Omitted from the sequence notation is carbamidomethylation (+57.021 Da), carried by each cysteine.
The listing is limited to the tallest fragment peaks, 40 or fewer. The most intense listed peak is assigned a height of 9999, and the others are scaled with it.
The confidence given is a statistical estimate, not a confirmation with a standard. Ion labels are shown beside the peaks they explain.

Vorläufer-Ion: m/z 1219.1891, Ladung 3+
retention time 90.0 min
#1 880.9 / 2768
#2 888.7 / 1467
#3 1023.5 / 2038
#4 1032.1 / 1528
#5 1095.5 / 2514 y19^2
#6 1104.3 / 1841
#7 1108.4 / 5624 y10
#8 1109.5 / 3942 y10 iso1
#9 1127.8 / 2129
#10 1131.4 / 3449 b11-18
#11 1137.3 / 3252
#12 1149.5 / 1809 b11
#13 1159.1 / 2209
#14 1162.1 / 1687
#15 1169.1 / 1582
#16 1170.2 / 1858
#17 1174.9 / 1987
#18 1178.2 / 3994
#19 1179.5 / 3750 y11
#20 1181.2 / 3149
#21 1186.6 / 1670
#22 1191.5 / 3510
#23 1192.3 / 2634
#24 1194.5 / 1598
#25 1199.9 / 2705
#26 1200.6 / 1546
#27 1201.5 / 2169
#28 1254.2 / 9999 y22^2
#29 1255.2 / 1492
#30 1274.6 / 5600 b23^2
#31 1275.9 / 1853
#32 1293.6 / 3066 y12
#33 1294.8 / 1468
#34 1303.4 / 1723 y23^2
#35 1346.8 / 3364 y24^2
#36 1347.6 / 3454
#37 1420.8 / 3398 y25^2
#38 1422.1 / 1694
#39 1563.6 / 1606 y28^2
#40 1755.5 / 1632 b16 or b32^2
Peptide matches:
- NEVTSDGLFSVGEMECMGCCVNAPMIAVADYTK | probable, 90%
Modified residues: only the fixed ones | Precursor mass error: -0.7 ppm | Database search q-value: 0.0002 | Neutral mass: 3654.545 Da | Order taken from the database: N1-S5, D6-L8, G12-M14, E15-V21, P24-K33

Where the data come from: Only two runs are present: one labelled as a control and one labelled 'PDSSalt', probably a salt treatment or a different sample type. Protease: trypsin. MS2 fragmentation method: CID. Fragment masses are of low resolution, good to about 0.5 m/z.